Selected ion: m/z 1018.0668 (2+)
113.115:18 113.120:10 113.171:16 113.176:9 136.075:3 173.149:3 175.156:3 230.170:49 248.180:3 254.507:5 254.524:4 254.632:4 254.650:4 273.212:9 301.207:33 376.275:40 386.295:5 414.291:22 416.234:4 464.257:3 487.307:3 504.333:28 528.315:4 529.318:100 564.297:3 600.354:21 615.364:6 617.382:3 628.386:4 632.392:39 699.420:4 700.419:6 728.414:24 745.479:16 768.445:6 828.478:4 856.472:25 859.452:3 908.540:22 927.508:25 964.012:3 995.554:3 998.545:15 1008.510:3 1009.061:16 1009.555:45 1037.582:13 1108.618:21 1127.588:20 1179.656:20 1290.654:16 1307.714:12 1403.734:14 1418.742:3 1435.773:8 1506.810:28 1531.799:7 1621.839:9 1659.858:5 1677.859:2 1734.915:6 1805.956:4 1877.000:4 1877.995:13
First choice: [TMT6plex]-ALDAQQAAEYIQQK[TMT6plex]
Match confidence: 99%
Other possibilities: -
Mods: a TMT 6/10/11-plex tag on the N-terminus and a TMT 6/10/11-plex tag on K14; Formula: C84[13C]8H149N21[15N]2O28; Explained intensity: 84%; Backbone bonds with an ion: 13 of 13; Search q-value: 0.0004; Protein match: Tripartite tricarboxylate transporter substrate binding protein (DQK91_02530, A0A6P1ZLY3); Position in protein: 290-303; Species: Oceanidesulfovibrio marinus; Order not shown by the fragments: none
Peaks accounted for: immonium Y at 136.075, whole tag at 230.170, a1 at 273.212, b1 at 301.207, y1 at 376.275, a2 at 386.295, b2 at 414.291, y2-NH3 at 487.307, y2 at 504.333, b3 at 529.318, b4 at 600.354, y3-NH3 at 615.364, y3 at 632.392, a5 at 700.419, b5 at 728.414, y4 at 745.479, a6 at 828.478, b6 at 856.472, y13-NH3^2+ at 859.452, y5 at 908.540, b7 at 927.508, b8 at 998.545, precursor-H2O^2+ at 1009.061, precursor-NH3^2+ at 1009.555, y6 at 1037.582, y7 at 1108.618, b9 at 1127.588, y8 at 1179.656, b10 at 1290.654, y9 at 1307.714, b11 at 1403.734, y10-NH3 at 1418.742, y10 at 1435.773, y11 at 1506.810, b12 at 1531.799, y12 at 1621.839, b13 at 1659.858, y13 at 1734.915

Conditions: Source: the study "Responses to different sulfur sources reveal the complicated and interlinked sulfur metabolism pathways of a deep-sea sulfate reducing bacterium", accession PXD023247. Species of origin: Oceanidesulfovibrio marinus. Experimental condition: run type: fraction series; strain: CS1; material: cells. Digestion: trypsin. Mass spectrometer Q Exactive Plus, fragmentation HCD.